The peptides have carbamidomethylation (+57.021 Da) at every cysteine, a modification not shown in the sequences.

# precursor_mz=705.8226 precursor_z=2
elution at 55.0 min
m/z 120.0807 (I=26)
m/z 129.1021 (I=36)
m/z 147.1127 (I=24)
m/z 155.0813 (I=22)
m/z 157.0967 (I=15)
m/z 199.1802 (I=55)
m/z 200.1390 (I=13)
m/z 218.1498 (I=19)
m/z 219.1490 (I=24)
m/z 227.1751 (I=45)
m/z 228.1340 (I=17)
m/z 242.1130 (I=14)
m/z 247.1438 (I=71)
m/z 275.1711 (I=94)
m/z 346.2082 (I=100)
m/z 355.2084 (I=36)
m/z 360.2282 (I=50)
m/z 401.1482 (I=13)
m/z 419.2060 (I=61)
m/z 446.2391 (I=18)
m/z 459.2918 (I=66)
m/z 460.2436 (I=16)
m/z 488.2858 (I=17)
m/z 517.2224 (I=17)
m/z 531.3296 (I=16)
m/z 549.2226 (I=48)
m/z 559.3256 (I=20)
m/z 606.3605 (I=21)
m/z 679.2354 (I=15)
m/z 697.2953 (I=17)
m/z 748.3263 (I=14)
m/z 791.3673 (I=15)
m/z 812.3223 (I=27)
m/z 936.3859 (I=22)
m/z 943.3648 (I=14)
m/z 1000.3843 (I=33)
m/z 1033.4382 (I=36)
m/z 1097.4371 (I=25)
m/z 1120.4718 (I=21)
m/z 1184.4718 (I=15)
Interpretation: LLSPGMDYDPM(ox)R (0.98)
Monoisotopic mass: 1409.6319 Da; Bonds covered: 7 of 11; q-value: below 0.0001; Organism: Fervidobacterium pennivorans; Precursor neutral mass: 1409.631 Da
Annotated peaks:
| m/z | ion |
|---|---|
| 419.2060 | y3 |
| 199.1802 | a2 |
| 549.2226 | y9++ |
| 227.1751 | b2 |
| 355.2084 | y3-CH4SO |
| 1033.4382 | y9-CH4SO |
| 1000.3843 | y8 |
| 812.3223 | y6 |
| 1097.4371 | y9 |
| 936.3859 | y8-CH4SO |
| 1120.4718 | y10-CH4SO |
| 697.2953 | y5 |
| 517.2224 | y9-CH4SO++ |
| 679.2354 | PGMDYD internal |
| 1184.4718 | y10 |
| 242.1130 | SPG internal |
| 748.3263 | y6-CH4SO |
| 943.3648 | y7 |
| 401.1482 | PGMD internal |

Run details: The sample material stems from Fervidobacterium pennivorans DSM 9078. Conditions of this sample: strain: DSM 9078; genome: CP003260. Proteolytic enzyme: trypsin. Data acquired on Orbitrap Exploris 480.